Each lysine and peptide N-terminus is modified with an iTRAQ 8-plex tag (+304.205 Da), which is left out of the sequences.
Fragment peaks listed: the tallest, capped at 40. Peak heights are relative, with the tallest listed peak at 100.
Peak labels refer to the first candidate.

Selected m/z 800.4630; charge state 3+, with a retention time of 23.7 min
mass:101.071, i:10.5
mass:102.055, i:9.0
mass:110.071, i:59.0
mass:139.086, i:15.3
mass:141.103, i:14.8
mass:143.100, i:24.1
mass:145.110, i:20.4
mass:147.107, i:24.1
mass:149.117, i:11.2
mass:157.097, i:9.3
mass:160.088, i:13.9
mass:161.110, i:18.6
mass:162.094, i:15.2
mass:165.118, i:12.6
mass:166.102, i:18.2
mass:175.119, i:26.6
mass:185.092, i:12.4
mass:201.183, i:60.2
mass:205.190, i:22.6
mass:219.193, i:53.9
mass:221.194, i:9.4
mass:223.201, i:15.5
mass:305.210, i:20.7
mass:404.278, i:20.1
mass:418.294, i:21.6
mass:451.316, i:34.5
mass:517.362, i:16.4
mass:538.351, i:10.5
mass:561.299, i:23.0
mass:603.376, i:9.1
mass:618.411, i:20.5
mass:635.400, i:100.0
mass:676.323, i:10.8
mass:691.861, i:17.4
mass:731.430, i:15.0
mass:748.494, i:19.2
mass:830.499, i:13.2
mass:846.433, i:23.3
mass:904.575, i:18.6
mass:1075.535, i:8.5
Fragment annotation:
| m/z | ion |
|---|---|
| 101.071 | imm(Q) |
| 102.055 | imm(E) |
| 110.071 | imm(H) |
| 305.210 | intact tag |
| 418.294 | b1 |
| 451.316 | y1 |
| 517.362 | b2 |
| 538.351 | y2 |
| 618.411 | b3 |
| 635.400 | y3 |
| 691.861 | b10^2 |
| 748.494 | y4 |
| 904.575 | y6 |
Peptide call: LVTPHGESEQIGVIPSK
Reliability: firm, 99%
Modifications: only the fixed ones | Formula: C93[13C]14H179N27[15N]2O32 | Calculated monoisotopic mass: 2398.3681 Da | Precursor mass error: -0.4 ppm

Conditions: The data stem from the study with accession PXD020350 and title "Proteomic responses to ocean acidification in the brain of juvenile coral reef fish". The sample comes from Acanthochromis polyacanthus. Experimental condition: material: whole brain; time: juvenile, 5 weeks old; extract: protein, tryptic peptides, SCX fractionated; mixed channels: control and elevated CO2 (short-term, long-term, inter-generational) for sensitive and tolerant parental phenotypes. Protease for the digest: trypsin. Acquisition was done on Q Exactive HF.